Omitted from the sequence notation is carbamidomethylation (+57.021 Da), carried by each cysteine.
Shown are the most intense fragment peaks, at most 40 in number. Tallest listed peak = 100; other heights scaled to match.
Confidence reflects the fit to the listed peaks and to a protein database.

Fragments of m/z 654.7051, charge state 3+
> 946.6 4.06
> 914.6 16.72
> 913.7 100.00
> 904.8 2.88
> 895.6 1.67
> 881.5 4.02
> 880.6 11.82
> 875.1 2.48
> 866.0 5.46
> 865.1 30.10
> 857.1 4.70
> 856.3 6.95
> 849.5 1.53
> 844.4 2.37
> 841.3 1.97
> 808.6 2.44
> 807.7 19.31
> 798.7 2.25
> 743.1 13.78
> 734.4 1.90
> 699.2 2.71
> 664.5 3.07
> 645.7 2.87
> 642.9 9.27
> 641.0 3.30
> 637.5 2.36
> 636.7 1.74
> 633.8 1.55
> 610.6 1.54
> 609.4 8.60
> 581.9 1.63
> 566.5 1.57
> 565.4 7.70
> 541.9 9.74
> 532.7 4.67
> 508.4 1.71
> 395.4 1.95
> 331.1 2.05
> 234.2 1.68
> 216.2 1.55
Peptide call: K(+8)PDEIR(+10)PLDSEVGILPR(+10) (prob. 0.99)
Molecular formula: C67[13C]18H144N14[15N]10O27
Monoisotopic mass: 1961.0940 Da
Precursor mass error: -0.3 ppm
Intensity explained: 71%
Bonds covered: 7 of 16
Source protein: Polyribonucleotide nucleotidyltransferase (pnp, A6QGH3)
Protein positions: 324-340
Observed mass: 1961.093 Da
Stretches of unproven order: I5-D9, S10-E11, G13-R17
Matched peaks: y16(2+) at 913.7, y15(2+) at 865.1, y14(2+) at 807.7, y13(2+) at 743.1, y8 at 880.6, b9(2+) at 541.9, y16(3+) at 609.4, y5 at 565.4, y8 isotope at 881.5, b11-H2O(2+) at 641.0, y6 at 664.5, y14-H2O(2+) at 798.7, b3-H2O at 331.1, y5 isotope at 566.5

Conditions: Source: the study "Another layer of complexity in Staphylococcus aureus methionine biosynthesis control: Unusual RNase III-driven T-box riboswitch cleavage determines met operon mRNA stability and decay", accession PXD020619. Sample: Staphylococcus aureus subsp. aureus str. Newman. The proteins were cleaved with trypsin. For these spectra the fragmentation method was CID. Fragment masses are of low resolution, good to about 0.5 m/z.